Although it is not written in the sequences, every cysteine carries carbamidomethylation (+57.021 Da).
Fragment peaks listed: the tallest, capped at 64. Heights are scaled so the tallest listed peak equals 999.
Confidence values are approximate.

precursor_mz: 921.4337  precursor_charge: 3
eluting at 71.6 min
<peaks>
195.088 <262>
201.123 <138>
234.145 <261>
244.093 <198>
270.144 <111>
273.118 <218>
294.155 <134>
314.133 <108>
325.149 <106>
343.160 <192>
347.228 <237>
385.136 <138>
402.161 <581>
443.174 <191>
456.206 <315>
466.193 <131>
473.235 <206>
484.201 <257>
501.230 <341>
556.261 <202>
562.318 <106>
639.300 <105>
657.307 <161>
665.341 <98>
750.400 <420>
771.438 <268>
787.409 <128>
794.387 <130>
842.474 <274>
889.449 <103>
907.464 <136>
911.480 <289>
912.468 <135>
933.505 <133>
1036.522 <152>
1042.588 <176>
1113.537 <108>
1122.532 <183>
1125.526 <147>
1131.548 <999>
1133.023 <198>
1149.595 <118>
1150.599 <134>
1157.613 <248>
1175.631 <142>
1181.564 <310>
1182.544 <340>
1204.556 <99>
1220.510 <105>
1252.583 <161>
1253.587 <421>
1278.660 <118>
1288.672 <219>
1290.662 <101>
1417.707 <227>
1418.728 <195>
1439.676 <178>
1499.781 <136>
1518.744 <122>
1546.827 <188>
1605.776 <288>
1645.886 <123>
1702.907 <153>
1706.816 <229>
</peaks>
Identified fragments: {"1131.548": "y21++", "402.161": "b4", "501.230": "b5", "1605.776": "y15", "842.474": "y8", "771.438": "y7", "234.145": "y2", "484.201": "b5-NH3", "1157.613": "y11", "347.228": "y3", "1706.816": "y16", "1417.707": "y13", "1288.672": "y12", "273.118": "b3", "473.235": "a5", "556.261": "int PTDEL", "244.093": "int NE", "343.160": "int NEV", "443.174": "int PTDE", "1122.532": "y21-H2O++", "1042.588": "y10", "657.307": "int PTDELT", "385.136": "b4-NH3", "201.123": "int SL", "794.387": "y15-H2O++", "1518.744": "y14", "314.133": "int PTD", "325.149": "int NEV-H2O"}
Putative peptide: TGNEVPTDELTSTEMDSLASSHIISK
Estimated probability: 90%
PTMs: none; Formula: C114H188N30O47S; Theoretical neutral mass: 2761.2964 Da; Bond coverage: 14 of 25; Residues the ladder does not order: T1-N3, P6-L10, S17-L18, S20-I23, S25-K26

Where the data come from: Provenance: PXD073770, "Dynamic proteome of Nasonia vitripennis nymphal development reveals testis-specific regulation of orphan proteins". The sample was sourced from Nasonia vitripennis. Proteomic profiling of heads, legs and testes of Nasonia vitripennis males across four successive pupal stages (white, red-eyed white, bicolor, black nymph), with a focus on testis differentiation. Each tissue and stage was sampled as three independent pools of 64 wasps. The protease used was trypsin. Spectra from Q Exactive HF.